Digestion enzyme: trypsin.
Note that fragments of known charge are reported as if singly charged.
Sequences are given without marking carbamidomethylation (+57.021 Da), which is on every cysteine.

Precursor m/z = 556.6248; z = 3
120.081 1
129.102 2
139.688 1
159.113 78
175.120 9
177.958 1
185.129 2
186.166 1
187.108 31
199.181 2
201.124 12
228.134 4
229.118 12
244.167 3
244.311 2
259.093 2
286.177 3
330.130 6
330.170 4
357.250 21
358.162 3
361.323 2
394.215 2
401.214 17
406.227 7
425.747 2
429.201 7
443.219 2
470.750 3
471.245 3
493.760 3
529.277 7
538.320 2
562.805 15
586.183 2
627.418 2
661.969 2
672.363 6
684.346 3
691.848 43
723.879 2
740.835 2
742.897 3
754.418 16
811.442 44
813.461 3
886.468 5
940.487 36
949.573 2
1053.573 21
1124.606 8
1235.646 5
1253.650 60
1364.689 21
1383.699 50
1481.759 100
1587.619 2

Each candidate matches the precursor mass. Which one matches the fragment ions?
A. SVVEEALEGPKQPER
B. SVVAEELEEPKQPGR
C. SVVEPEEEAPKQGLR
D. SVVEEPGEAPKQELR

Answer: A

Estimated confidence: 99%
Interpreted peaks:
- y1, 175.12
- y3, 401.21
- y4, 529.28
- y6, 754.42
- y7, 811.44
- y7++, 406.23
- y8, 940.49
- y8++, 470.75
- y9, 1053.57
- y10, 1124.61
- y10++, 562.81
- y11, 1253.65
- y12++, 691.85
- y13, 1481.76
- b2, 187.11
- b3, 286.18
- b13, 1364.69
- y11-H2O, 1235.65
- a2, 159.11
- AL internal, 185.13
- VE-CO internal, 201.12
- VE internal, 229.12
- EE internal, 259.09
- EEA internal, 330.13
- VEE internal, 358.16
- VEEA internal, 429.20